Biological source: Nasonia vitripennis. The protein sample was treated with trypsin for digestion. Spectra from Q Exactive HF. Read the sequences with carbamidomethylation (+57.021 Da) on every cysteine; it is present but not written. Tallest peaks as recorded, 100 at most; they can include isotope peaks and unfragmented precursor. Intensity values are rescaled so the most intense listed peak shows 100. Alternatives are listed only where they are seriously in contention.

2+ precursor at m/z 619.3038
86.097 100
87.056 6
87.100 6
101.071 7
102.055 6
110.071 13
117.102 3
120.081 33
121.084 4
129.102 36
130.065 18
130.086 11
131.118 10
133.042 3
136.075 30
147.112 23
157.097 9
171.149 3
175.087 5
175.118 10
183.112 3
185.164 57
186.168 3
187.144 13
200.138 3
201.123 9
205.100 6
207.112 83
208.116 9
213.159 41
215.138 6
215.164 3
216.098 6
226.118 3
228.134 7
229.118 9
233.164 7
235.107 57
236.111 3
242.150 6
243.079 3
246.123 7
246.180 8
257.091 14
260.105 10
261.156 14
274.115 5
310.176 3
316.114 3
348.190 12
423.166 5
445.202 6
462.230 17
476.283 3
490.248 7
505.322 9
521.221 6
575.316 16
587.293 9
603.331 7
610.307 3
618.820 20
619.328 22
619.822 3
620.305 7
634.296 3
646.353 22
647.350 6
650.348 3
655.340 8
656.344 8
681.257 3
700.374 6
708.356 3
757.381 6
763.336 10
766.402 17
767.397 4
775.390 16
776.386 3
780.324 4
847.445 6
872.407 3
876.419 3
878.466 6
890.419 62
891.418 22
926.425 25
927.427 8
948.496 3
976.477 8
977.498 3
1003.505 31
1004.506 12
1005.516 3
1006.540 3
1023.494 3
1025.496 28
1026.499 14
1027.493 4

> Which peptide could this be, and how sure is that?
SFIDEALNSGGK
P(correct): 99%

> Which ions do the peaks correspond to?
- 86.097: Imm-L/I
- 87.056: Imm-N
- 87.100: Imm-L/I iso1
- 102.055: Imm-E
- 120.081: Imm-F
- 121.084: Imm-F iso1
- 129.102: y1-H2O
- 130.086: y1-NH3
- 147.112: y1
- 200.138: int LN-CO
- 201.123: int ID-CO
- 207.112: a2
- 208.116: a2 iso1
- 228.134: int LN
- 229.118: int ID
- 235.107: b2
- 236.111: b2 iso1
- 261.156: y3
- 316.114: int DEA
- 348.190: b3
- 445.202: b4-H2O
- 462.230: y5
- 575.316: y6
- 610.307: p-H2O++
- 646.353: y7
- 757.381: y8-H2O
- 775.390: y8
- 776.386: y8 iso1
- 872.407: b8-H2O
- 890.419: b8
- 891.418: b8 iso1
- 1003.505: y10
- 1004.506: y10 iso1
- 1005.516: y10 iso2
Probable second peptide in the scan: LVVCYIEDVK, 2+, precursor 619.33. Ions: b2 213.159, y2 246.180, y4 490.248, y5 603.331, y7 926.425, y8 1025.496